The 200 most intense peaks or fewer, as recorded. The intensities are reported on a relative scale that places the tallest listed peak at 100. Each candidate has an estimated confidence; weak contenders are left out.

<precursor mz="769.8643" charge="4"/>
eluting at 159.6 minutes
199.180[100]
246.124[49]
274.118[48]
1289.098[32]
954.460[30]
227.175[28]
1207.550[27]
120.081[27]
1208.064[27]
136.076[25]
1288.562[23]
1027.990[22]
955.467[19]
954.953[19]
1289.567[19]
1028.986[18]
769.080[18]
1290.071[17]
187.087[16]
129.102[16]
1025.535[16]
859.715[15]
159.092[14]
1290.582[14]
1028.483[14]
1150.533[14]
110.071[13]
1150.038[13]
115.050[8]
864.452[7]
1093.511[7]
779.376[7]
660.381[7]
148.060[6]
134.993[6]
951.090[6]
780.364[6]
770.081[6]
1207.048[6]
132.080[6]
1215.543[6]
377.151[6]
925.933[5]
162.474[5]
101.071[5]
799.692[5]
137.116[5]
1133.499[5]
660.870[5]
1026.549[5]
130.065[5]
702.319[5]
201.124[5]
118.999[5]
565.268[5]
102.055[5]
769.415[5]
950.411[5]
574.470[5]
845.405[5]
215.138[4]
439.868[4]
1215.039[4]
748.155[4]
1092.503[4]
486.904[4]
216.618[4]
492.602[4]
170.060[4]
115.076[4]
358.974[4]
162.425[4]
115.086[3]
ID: LISWYDNEFGYSNRVVDLMAHMASKE picked at isotope +1
Posterior probability: 0.90
PTMs: none | Molecular formula: C137H203N35O42S2 | Theoretical neutral mass: 3074.4266 Da | Explained intensity: 53% | Cleavages seen: 10 of 25 | Source protein: Glyceraldehyde-3-phosphate dehydrogenase (GAPDH, P04406) | Position in protein: 310-335
Peak annotations: Imm-E (102.055); Imm-H (110.071); Imm-F (120.081); Imm-Y (136.076); y1 (148.060); Imm-W (159.092); a2 (199.180); internal IS (201.124); b2 (227.175); internal SW-CO (246.124); internal SW (274.118); y5 (565.268); y6 (702.319); y16 2+ (925.933); y24 3+ (950.411); y17 2+ (954.460); y18 2+ (1027.990); y18 2+ 13C (1028.483); y18 2+ 13C2 (1028.986); y19 2+ (1092.503); y21 2+ (1207.048); b10-H2O (1207.550); y22 2+ (1288.562)

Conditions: Sample from Homo sapiens. A method paper presenting a Bayesian model for differential expression in labelling-based quantitative proteomics, which analyses peptide-level ratios. These runs belong to a benchmark in which the UPS1 standard protein mixture was spiked in at different amounts, so the differential expression states are known. UPS1 standard protein mixture spiked at 100, 300 or 600 fmol; shotgun LC-MS/MS on a Q Exactive. Conditions of this sample: material: UPS1 protein standard spike-in; dose: 100 fmol UPS1; method: Q Exactive shotgun LC-MS/MS. Spectra were acquired by HCD fragmentation.